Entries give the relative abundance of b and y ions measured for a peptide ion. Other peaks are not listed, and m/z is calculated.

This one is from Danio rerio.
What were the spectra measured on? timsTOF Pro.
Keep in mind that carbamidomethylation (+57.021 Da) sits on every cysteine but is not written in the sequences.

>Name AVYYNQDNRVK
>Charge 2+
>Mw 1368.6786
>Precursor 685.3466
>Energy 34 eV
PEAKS
334.176   33 <b3>;
497.239   52 <b4>;
631.352   49 <y5>;
759.411   65 <y6>;
873.454   100 <y7>;
1036.517   14 <y8>
END

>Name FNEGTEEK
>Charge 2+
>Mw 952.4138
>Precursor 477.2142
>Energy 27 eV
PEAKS
262.119   19 <b2>;
276.155   8 <y2>;
391.161   17 <b3>;
405.198   59 <y3>;
506.246   22 <y4>;
563.267   22 <y5>;
678.273   6 <b6>;
692.310   100 <y6>;
806.353   22 <y7>;
807.316   39 <b7>
END

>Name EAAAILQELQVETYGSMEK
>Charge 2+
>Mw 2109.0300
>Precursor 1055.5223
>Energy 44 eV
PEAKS
272.124   91 <b3>;
343.161   67 <b4>;
456.245   75 <b5>;
551.249   33 <y5>;
569.329   16 <b6>;
697.388   58 <b7>;
714.313   67 <y6>;
815.360   54 <y7>;
826.430   100 <b8>;
939.515   15 <b9>;
944.403   30 <y8>;
1043.471   91 <y9>;
1067.573   13 <b10>;
1166.642   13 <b11>;
1171.530   60 <y10>;
1284.614   70 <y11>;
1295.684   18 <b12>;
1413.657   39 <y12>;
1541.715   28 <y13>;
1559.795   27 <b14>
END

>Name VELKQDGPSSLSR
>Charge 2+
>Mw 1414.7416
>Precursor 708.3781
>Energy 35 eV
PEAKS
229.118   28 <b2>;
262.151   19 <y2>;
342.202   29 <b3>;
375.235   39 <y3>;
462.267   19 <y4>;
470.297   24 <b4>;
549.299   5 <y5>;
598.356   30 <b5>;
646.352   13 <y6>;
703.373   57 <y7>;
713.383   51 <b6>;
770.404   17 <b7>;
818.400   100 <y8>;
867.457   8 <b8>;
946.459   53 <y9>;
954.489   16 <b9>;
1074.554   11 <y10>;
1154.605   19 <b11>;
1187.638   13 <y11>;
1241.637   5 <b12>
END

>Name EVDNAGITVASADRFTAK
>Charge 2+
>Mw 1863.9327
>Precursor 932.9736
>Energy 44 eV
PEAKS
319.198   10 <y3>;
344.145   32 <b3>;
458.188   19 <b4>;
466.266   28 <y4>;
529.225   79 <b5>;
586.247   52 <b6>;
622.367   33 <y5>;
699.331   48 <b7>;
737.394   100 <y6>;
800.378   56 <b8>;
808.431   40 <y7>;
895.463   33 <y8>;
899.447   10 <b9>;
966.500   8 <y9>;
970.484   33 <b10>;
1057.516   8 <b11>;
1065.569   9 <y10>;
1166.616   21 <y11>;
1243.580   27 <b13>;
1279.700   28 <y12>;
1336.722   31 <y13>
END

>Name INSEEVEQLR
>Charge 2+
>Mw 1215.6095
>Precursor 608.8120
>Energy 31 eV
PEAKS
228.134   53 <b2>;
288.203   69 <y2>;
315.166   36 <b3>;
416.262   66 <y3>;
545.304   41 <y4>;
644.373   38 <y5>;
672.320   43 <b6>;
773.415   100 <y6>;
801.362   64 <b7>;
902.458   19 <y7>;
989.490   31 <y8>;
1103.533   16 <y9>
END

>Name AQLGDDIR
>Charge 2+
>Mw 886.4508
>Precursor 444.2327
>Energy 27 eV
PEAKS
200.103   11 <b2>;
288.203   33 <y2>;
313.187   3 <b3>;
403.230   26 <y3>;
518.257   12 <y4>;
575.278   39 <y5>;
600.262   6 <b6>;
688.362   100 <y6>;
816.421   13 <y7>
END

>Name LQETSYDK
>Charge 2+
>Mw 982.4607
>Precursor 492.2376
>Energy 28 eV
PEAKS
242.150   21 <b2>;
262.140   27 <y2>;
371.193   24 <b3>;
425.203   25 <y3>;
472.240   47 <b4>;
512.235   85 <y4>;
613.283   70 <y5>;
722.336   12 <b6>;
742.325   100 <y6>;
870.384   27 <y7>
END

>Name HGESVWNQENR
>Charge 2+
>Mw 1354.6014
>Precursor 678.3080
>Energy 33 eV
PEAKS
195.088   30 <b2>;
289.162   36 <y2>;
324.130   27 <b3>;
411.162   46 <b4>;
418.204   45 <y3>;
510.231   100 <b5>;
546.263   33 <y4>;
660.306   29 <y5>;
696.310   25 <b6>;
810.353   30 <b7>;
846.385   38 <y6>;
945.454   47 <y7>;
1032.486   48 <y8>;
1161.528   72 <y9>;
1181.497   44 <b10>;
1218.550   48 <y10>
END

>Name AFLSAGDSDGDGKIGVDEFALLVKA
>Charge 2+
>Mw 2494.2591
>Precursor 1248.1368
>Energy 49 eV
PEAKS
317.218   36 <y3>;
332.197   54 <b3>;
419.229   93 <b4>;
430.302   100 <y4>;
547.287   49 <b6>;
662.314   48 <b7>;
761.492   48 <y7>;
864.373   46 <b9>;
890.535   28 <y8>;
921.395   61 <b10>
END